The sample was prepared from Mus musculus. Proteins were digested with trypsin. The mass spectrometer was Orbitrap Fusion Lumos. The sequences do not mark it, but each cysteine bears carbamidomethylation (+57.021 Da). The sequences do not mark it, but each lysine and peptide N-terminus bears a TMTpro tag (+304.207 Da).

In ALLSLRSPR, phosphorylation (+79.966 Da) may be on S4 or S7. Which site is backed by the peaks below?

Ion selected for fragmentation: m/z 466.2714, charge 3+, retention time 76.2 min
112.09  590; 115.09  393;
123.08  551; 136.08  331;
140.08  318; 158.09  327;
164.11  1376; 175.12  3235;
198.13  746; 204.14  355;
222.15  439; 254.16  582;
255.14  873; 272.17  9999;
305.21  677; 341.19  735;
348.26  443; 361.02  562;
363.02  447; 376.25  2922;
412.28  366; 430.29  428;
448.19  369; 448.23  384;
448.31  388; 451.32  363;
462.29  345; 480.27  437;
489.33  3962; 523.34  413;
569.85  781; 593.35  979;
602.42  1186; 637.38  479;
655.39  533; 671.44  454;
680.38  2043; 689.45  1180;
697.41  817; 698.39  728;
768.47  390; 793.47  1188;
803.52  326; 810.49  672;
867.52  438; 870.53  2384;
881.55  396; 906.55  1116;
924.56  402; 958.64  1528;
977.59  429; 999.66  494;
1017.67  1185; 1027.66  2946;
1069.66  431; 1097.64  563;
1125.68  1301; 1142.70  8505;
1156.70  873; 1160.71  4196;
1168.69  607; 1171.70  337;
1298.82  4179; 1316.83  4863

ALLSLRS[Phospho]PR, with S7 as the site. The assignment to S7 agrees with b4 at 689.45 and b6 at 958.64, while the assignment to S4 does not.

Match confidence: secure, 99%
Peak labels: 175.12 y1; 272.17 y2; 376.25 b1; 489.33 b2; 602.42 b3; 689.45 b4; 958.64 b6; 158.09 y1-NH3; 254.16 y2-H2O; 255.14 y2-NH3; 341.19 y3-H3PO4; 697.41 y6-H3PO4; 810.49 y7-H3PO4; 462.29 y8-H3PO4++; 671.44 b4-H2O; 1027.66 b7-H3PO4; 348.26 a1; 112.09 immonium R-NH3; 305.21 intact tag